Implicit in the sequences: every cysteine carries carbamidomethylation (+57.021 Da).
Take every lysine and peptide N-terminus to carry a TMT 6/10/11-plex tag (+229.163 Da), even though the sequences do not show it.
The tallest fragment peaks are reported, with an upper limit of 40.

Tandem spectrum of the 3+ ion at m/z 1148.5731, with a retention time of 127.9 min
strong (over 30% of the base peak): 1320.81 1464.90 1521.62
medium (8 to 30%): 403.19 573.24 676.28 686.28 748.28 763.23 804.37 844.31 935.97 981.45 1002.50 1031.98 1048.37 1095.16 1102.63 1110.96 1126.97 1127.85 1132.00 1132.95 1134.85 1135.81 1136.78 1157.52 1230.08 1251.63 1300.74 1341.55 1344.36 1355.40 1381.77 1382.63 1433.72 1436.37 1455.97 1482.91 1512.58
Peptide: DM(ox)LASPSTSGQLSQFGASLYGQQSALGLPMR - 90%
Molecular formula: C145[13C]4H240N39[15N]O49S2
Error: -2.6 ppm
Intensity explained: 58%
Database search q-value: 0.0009
Neutral mass: 3442.697 Da
Marked peaks:
y3 +PMR	403.19
y5 +GL	573.24
y6 +L	686.28
y8 +SA	844.31
y11 +GQQ	1157.52
y12 +Y	1320.81
y21++	1126.97
y26++	1341.55
b4	676.28
b5 +S	763.23
b8 +PST	1048.37
b23++	1300.74
b24++ +S	1344.36
b26++ +AL	1436.37
b27++ +G	1464.90
b28++ +L	1521.62
b27-H2O++	1455.97
y13 or b12	1433.72

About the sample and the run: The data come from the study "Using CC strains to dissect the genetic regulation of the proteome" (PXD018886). Organism of origin: Mus musculus. Conditions of this sample: material: liver; strain: Collaborative Cross inbred strains (mixed); mixed: 10 Collaborative Cross mice of both sexes plus pooled reference channel. Digested with trypsin. Precursors were fragmented using CID; instrument: Orbitrap Fusion Lumos. MS2 resolution: low (0.5 m/z tolerance).